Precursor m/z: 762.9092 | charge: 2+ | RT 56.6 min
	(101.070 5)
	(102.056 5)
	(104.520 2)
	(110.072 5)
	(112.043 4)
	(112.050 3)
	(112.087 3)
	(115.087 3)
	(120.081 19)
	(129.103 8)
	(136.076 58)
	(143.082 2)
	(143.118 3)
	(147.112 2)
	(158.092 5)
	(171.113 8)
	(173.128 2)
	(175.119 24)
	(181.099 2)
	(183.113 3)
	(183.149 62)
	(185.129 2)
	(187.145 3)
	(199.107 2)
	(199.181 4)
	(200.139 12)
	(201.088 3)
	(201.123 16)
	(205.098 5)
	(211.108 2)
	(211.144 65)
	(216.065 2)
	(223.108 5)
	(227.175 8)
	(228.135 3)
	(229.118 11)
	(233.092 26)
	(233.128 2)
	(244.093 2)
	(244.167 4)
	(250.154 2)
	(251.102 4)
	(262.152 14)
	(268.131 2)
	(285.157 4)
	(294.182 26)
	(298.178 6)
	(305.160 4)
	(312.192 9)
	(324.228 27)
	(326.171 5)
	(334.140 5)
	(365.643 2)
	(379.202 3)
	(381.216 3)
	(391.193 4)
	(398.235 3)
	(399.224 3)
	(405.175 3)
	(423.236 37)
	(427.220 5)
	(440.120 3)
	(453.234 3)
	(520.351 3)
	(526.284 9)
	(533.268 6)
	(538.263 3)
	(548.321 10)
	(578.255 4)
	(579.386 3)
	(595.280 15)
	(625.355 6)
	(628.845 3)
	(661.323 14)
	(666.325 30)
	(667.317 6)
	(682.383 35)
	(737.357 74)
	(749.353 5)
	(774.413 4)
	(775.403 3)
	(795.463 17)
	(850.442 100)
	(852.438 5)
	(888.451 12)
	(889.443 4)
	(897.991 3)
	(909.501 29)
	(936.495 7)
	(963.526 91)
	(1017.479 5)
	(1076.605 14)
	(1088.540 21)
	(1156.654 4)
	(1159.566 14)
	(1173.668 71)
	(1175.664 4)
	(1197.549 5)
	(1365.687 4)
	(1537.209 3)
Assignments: immonium R-NH3 (112.087); internal AA-CO (115.087); immonium F (120.081); immonium Y (136.076); internal AA (143.082); y1-NH3+ (158.092); internal TP-CO (171.113); y1+ (175.119); internal TP-H2O (181.099); internal PI-CO (183.149); internal LA (185.129); internal TP (199.107); internal II-CO (199.181); internal PI (211.144); a2+ (223.108); internal II (227.175); b2-H2O+ (233.092); internal AGD (244.093); b2+ (251.102); internal TPI-H2O (294.182); y2-NH3+ (305.160); internal TPI (312.192); internal PII (324.228); b3-H2O+ (334.140); internal STPI (399.224); y3+ (423.236); y4+ (538.263); y5-NH3+ (578.255); internal PIILAA (579.386); y5+ (595.280); y6+ (666.325); y7+ (737.357); y8+ (850.442); y9+ (963.526); y10+ (1076.605); y11+ (1173.668)
Possible peptides:
#1 YSTPIILAAGDTFR, probability 0.99
Molecular formula: C70H109N17O21; Calculated mass: 1523.7984 Da; Intensity explained: 67%; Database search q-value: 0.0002; Protein match: Signal recognition particle-docking protein sY (sY, S6A4H6); Location: 117-130; Residues whose order the peaks leave open: Y1-S2, T12-F13

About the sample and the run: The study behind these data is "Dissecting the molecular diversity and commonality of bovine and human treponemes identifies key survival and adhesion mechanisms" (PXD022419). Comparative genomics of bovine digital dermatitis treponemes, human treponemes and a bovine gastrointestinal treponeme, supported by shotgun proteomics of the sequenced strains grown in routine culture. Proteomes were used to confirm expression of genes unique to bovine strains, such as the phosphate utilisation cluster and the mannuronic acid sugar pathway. Recorded for this sample: organism: Treponema pedis; material: cell pellet. Digestion protease: trypsin. Mass spectrometer: Q Exactive.